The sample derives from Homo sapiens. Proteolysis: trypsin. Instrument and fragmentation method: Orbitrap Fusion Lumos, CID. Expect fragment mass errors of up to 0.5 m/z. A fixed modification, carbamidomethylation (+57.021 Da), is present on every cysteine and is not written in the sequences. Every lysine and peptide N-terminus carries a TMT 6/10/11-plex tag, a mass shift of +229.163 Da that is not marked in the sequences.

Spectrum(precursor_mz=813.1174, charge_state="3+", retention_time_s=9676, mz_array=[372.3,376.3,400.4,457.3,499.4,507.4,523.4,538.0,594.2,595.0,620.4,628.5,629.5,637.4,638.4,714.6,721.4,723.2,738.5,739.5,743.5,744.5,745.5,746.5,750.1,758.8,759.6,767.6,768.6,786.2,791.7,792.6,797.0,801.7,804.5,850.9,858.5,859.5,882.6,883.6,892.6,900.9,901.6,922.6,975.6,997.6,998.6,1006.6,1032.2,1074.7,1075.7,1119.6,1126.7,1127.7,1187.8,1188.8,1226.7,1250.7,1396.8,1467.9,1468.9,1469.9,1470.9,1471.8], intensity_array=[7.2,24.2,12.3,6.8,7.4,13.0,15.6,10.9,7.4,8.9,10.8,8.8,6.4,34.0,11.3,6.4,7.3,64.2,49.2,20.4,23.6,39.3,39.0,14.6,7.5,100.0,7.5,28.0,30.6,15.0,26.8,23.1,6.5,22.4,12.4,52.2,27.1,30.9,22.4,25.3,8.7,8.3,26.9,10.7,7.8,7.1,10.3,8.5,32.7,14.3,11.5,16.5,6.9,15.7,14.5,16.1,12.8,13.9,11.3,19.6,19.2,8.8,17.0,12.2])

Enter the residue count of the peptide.
The peptide is 19 residues long.

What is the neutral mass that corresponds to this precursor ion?
That works out to 2436.330 Da: (m/z − 1.00728) × 3.

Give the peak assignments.
376.3 = y1, 523.4 = y2, 637.4 = y3, 738.5 = y4, 922.6 = y6, 1250.7 = y9, 457.3 = b2, 744.5 = b5, 1074.7 = b9, 538.0 = b9++, 1187.8 = b10, 594.2 = b10++, 723.2 = b12++, 758.8 = b13++, 850.9 = b15++, 620.4 = y3-NH3, 721.4 = y4-NH3, 638.4 = y3 M+1, 739.5 = y4 M+1, 1075.7 = b9 M+1

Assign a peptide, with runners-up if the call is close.
* QVSSLSSGVIQEALATNM(ox)K, probability 99%

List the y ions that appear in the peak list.
y1, y2, y3, y4, y6 and y9.

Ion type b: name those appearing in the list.
b2, b5, b9, b10, b12, b13 and b15.

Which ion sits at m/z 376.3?
You are looking at y1 at m/z 376.3, which corresponds to the last residue (K), charge 1+.